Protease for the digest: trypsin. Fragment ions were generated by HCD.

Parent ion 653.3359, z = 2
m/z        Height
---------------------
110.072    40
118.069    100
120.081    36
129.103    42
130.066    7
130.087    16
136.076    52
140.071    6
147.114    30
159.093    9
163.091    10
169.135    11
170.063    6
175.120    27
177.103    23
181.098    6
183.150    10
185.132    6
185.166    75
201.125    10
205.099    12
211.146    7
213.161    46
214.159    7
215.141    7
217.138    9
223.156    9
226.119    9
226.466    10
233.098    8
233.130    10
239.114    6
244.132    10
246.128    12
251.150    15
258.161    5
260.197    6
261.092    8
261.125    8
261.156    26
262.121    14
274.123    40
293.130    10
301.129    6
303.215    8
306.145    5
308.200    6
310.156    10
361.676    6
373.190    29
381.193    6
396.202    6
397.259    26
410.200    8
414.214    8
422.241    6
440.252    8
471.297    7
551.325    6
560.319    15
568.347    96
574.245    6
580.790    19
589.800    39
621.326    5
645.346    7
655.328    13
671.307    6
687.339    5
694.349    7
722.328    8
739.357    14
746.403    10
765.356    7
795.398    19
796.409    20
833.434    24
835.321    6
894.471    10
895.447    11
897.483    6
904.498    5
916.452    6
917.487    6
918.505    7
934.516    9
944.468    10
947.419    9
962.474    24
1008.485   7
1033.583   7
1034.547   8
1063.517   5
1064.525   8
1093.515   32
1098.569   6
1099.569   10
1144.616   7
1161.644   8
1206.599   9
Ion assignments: {"a2": 185.166, "Imm-Y": 136.076, "b2": 213.161, "y1-H2O": 129.103, "Imm-H": 110.072, "y8": 1093.515, "y1": 147.114, "y3": 397.259, "y6": 833.434, "y7": 962.474, "y1-NH3": 130.087, "y4": 560.319, "y5": 746.403, "y7-H2O": 944.468, "y9": 1206.599, "Imm-W": 159.093, "int(YHL)": 414.214, "int(SWYH)": 574.245, "y2": 260.197}
Best hit: VLMESWYHLK 0.99
Modifications: none; Molecular formula: C62H92N14O15S; Theoretical neutral mass: 1304.6587 Da; Precursor error: -1.1 ppm; Explained intensity: 32%; Cleavages seen: 9 of 9; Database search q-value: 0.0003; Neutral mass: 1304.657 Da; Residues whose order the peaks leave open: none